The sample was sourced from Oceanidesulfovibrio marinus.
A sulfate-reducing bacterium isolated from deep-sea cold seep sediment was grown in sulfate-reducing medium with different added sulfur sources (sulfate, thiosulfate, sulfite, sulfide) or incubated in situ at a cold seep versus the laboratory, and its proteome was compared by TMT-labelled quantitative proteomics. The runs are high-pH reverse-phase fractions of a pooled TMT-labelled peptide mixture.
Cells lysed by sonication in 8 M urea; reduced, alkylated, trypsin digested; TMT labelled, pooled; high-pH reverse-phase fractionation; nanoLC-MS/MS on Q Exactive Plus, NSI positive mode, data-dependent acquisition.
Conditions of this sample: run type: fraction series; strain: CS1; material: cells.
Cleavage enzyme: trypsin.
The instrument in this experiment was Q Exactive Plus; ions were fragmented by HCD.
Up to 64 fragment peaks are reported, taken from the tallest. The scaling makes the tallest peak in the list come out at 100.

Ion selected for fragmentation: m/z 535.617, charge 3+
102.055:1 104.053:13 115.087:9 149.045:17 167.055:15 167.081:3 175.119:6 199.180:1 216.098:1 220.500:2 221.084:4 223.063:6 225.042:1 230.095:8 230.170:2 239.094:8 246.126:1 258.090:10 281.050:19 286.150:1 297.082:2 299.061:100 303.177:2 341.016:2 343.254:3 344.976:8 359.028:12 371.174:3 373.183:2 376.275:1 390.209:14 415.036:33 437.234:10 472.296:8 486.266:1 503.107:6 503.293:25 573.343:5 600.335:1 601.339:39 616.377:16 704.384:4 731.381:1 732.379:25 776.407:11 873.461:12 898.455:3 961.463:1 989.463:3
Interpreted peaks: Imm-E at 102.055 | Imm-M at 104.053 | y1 at 175.119 | int(SQ) at 216.098 | int(PC[Carbamidomethyl]-CO) at 230.095 | cleaved tag at 230.170 | int(PC[Carbamidomethyl]) at 258.090 | y2-NH3 at 286.150 | y2 at 303.177 | b1 at 343.254 | int(PC[Carbamidomethyl]I) at 371.174 | y3-NH3 at 373.183 | y3 at 390.209 | y7++ at 437.234 | b2 at 472.296 | y4-NH3 at 486.266 | y4 at 503.293 | a3 at 573.343 | b3 at 601.339 | y5 at 616.377 | a4 at 704.384 | b4 at 732.379 | y6 at 776.407 | y7 at 873.461 | a6 at 961.463 | b6 at 989.463
What it could be:
  [TMT6plex]-LEEMPC[Carbamidomethyl]IISQR	near certain, 99%
PTMs: a TMT 6/10/11-plex tag on the N-terminus and carbamidomethylation on C6
Molecular formula: C65[13C]4H118N17[15N]O21S2
Calculated monoisotopic mass: 1603.8265 Da
Share of listed intensity explained: 47%
Bonds covered: 10 of 10
Neutral mass: 1603.829 Da
Residues whose order the peaks leave open: none